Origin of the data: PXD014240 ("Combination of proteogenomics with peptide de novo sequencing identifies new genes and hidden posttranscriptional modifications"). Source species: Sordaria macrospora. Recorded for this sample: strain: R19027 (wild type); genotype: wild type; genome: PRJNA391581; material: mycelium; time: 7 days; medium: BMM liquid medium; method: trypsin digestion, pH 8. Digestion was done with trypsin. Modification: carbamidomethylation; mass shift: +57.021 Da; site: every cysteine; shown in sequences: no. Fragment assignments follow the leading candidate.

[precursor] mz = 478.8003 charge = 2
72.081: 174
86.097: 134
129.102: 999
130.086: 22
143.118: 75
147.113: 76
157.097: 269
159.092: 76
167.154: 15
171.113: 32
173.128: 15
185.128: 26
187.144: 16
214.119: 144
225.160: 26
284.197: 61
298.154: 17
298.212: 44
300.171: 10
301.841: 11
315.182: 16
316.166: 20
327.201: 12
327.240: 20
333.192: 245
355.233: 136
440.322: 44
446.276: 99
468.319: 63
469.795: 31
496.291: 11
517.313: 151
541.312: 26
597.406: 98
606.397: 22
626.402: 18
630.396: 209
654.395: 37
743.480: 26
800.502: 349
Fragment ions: a2+ 129.10 | y7+ 800.50 | b2+ 157.10 | y2+ 333.19 | y5+ 630.40 | immonium V 72.08 | y4+ 517.31 | b3+ 214.12 | GLLA internal 355.23 | immonium L/I 86.10 | y3+ 446.28 | immonium W 159.09 | y1+ 147.11 | GL-CO internal 143.12 | GLL internal 284.20 | LLA internal 298.21 | GL internal 171.11 | p-H2O++ 469.80 | y6+ 743.48 | LA internal 185.13 | b7-H2O+ 606.40 | y1-NH3+ 130.09 | y2-NH3+ 316.17 | y2-H2O+ 315.18 | b4+ 327.20 | LW internal 300.17
Top candidate: GVGLLALWK 99%
Molecular formula: C47H77N11O10
Precursor error: +0.6 ppm
Backbone bonds with an ion: 7 of 8
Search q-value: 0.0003
Protein: 40S ribosomal protein S23 (SMACR_02312, A0A8S8ZYY4)
Specificity: one end was not made by the enzyme
Order taken from the database: G1-V2